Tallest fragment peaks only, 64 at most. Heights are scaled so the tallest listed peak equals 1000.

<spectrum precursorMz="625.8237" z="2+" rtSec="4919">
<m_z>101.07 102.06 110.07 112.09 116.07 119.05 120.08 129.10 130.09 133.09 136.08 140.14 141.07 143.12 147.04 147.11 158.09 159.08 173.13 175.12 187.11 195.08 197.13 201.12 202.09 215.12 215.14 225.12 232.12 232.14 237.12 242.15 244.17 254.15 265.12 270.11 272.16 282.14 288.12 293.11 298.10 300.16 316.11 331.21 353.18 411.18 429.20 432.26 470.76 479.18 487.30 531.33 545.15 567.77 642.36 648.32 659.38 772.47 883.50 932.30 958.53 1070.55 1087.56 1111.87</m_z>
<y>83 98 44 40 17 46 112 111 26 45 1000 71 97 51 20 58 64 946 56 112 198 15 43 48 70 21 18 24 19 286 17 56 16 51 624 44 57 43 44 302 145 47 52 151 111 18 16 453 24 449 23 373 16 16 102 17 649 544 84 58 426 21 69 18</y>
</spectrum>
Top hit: YEE(+57.02)LQVTVGR, probability 90%
Modifications: carbamidomethylation on E3 | Chemical formula: C54H87N15O19 | Monoisotopic mass: 1249.6303 Da | Error: +2.1 ppm | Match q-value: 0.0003 | Species: Homo sapiens
Fragment assignments:
175.12	y1
232.14	y2
331.21	y3
432.26	y4
531.33	y5
659.38	y6
772.47	y7
958.53	y8
293.11	b2
479.18	b3
158.09	y1-NH3
215.12	y2-NH3
642.36	y6-NH3
470.76	y8-H2O^2
1070.55	y9-NH3
265.12	a2
173.13	internal VT-CO
201.12	internal VT
242.15	internal LQ
272.16	internal E(+57.02)L-CO
282.14	internal E(+57.02)L-H2O
288.12	internal EE(+57.02)-CO
298.10	internal EE(+57.02)-H2O
300.16	internal E(+57.02)L
316.11	internal EE(+57.02)
429.20	internal EE(+57.02)L
101.07	imm(Q)
102.06	imm(E)
112.09	imm(R-NH3)
136.08	imm(Y)

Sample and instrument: The specimen is from Homo sapiens. Conditions of this sample: material: skin stratum corneum (tape strip); clinical group: normal skin. Proteins were subjected to digestion with trypsin. Tandem mass spectra were obtained on Q Exactive by means of HCD fragmentation.